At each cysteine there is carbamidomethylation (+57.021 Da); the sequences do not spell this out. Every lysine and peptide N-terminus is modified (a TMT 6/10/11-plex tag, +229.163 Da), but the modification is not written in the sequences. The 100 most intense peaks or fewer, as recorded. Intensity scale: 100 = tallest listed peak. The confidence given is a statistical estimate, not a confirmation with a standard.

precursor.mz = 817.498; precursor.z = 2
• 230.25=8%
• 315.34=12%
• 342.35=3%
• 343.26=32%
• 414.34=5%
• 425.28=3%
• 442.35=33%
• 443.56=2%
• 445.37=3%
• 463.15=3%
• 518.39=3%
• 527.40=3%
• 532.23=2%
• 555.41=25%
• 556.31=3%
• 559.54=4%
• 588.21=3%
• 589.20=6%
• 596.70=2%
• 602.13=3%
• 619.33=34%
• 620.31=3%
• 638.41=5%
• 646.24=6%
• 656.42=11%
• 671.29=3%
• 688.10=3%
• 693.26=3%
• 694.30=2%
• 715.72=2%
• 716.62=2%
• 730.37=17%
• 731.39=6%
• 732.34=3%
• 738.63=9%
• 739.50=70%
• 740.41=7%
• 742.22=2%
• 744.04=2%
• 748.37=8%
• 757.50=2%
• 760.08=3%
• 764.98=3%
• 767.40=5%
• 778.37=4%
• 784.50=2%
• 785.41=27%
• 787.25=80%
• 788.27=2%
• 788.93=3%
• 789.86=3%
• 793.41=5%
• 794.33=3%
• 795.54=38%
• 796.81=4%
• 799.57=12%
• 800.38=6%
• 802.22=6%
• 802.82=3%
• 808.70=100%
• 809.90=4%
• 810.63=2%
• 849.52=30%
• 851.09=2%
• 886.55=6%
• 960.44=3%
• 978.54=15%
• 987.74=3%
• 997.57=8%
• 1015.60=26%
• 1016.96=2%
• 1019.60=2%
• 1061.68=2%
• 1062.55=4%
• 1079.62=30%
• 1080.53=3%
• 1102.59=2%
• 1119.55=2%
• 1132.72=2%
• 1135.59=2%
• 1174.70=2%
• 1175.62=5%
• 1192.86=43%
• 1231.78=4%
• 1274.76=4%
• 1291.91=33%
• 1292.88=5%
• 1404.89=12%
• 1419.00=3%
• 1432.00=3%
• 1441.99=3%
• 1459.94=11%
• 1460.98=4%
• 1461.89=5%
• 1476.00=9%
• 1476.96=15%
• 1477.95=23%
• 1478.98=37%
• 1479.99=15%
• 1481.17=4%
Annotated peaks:
y3 +SKR 619.33
y4 +E 748.37
y5 +T 849.52
y6 +E 978.54
y7 +T 1079.62
y8 +L 1192.86
y9 +V 1291.91
b1 +L 343.26
b2 +V 442.35
b3 +L 555.41
b4 +T 656.42
b5 +E 785.41
b6 +T 886.55
b7 +E 1015.60
b8 +S 1102.59
b9 +K 1459.94
y7-H2O 1061.68
y7-NH3 1062.55
y8-H2O 1174.70
y8-NH3 1175.62
y9-NH3 1274.76
b4-H2O 638.41
b7-H2O 997.57
a1 315.34
a2 414.34
a3 527.40
a5 757.50
y4-H2O or b9²⁺ 730.37
precursor-H2O²⁺ 808.70
b3+i 556.31
y3+i 620.31
y7+i 1080.53
y9+i 1292.88
b9+i 1460.98
Possible peptides:
#1 LVLTETESKR (0.99)
Elemental formula: C66[13C]8H130N16[15N]2O22
Share of listed intensity explained: 52%
Backbone bonds with an ion: 9 of 9
Protein: Acetyl-CoA synthetase (PAPYR_6378, A0ABQ8UIG0)
Taxon: Paratrimastix pyriformis
Observed mass: 1632.981 Da
Residues whose order the peaks leave open: none

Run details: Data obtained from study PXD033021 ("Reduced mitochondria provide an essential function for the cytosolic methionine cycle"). The specimen is from Paratrimastix pyriformis. The study maps the subcellular proteome of the free-living anaerobic flagellate Paratrimastix pyriformis, which has reduced mitochondria, using LOPIT. Differential centrifugation fractions were TMT-labelled, pooled into one multiplex and split into high-pH reversed-phase fractions, to assign proteins to organelles including those of one-carbon folate metabolism. Enzymatic digestion was performed using trypsin. The measurements used Orbitrap Fusion as the mass spectrometer and CID for fragmentation. Fragment tolerance: 0.5 m/z.